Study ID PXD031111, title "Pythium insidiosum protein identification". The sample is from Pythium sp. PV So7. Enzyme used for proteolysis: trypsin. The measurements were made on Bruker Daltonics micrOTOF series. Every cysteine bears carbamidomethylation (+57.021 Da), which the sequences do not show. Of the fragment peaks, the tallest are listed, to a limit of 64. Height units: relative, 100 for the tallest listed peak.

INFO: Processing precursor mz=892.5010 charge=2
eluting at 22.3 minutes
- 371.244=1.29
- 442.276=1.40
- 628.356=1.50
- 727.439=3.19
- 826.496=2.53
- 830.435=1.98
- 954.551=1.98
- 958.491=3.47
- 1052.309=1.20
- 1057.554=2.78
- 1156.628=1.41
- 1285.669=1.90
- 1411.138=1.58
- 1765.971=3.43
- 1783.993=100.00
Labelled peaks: y3 (371.244); y4 (442.276); b6 (628.356); b7 (727.439); b8 (826.496); y8 (830.435); b9 (954.551); y9 (958.491); y10 (1057.554); y11 (1156.628); y12 (1285.669); precursor (1783.993)
Interpretation: GKSILEVVQSATEAPVR [strong, 90%]
Calculated mass: 1782.9840 Da
Intensity explained: 95%
Cleavages seen: 7 of 16
Protein: Superoxide dismutase (P43SY_007934, A0AAD5QAV2)
Residues: 53-69
Precursor neutral mass: 1782.987 Da
Stretches of unproven order: G1-L5, S10-E13, P15-R17